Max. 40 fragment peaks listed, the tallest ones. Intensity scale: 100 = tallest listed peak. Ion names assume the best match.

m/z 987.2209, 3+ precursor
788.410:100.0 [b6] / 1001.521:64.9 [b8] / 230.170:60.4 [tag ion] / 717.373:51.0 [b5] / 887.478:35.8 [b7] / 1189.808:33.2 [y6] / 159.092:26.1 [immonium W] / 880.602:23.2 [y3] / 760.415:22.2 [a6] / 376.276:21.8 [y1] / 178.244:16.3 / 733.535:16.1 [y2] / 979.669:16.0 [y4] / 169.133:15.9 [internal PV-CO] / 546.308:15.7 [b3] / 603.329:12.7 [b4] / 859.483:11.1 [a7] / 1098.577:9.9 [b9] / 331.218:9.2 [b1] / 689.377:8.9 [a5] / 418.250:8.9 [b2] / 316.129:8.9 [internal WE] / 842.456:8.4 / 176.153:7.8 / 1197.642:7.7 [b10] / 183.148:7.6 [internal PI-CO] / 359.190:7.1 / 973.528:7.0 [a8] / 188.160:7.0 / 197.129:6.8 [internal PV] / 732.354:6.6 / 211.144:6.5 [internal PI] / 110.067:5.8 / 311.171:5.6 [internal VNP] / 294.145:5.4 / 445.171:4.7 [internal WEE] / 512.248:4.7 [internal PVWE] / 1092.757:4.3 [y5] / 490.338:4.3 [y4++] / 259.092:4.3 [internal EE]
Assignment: (tmt)-TSQGNAVNPVWEEEPIVFK(tmt)K(tmt)
Probability correct: 0.99
Precursor error: -0.5 ppm | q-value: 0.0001 | Protein: 1-phosphatidylinositol 4,5-bisphosphate phosphodiesterase beta-1 (PLCB1, Q9NQ66) | Species: Homo sapiens | Neutral mass: 2958.641 Da | Order not shown by the fragments: W11-E14

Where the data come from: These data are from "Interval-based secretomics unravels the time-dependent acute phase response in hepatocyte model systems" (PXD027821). Taxon: Homo sapiens. Recorded for this sample: material: secretome (cell culture supernatant). The sample was digested using trypsin. The instrument used was Q Exactive.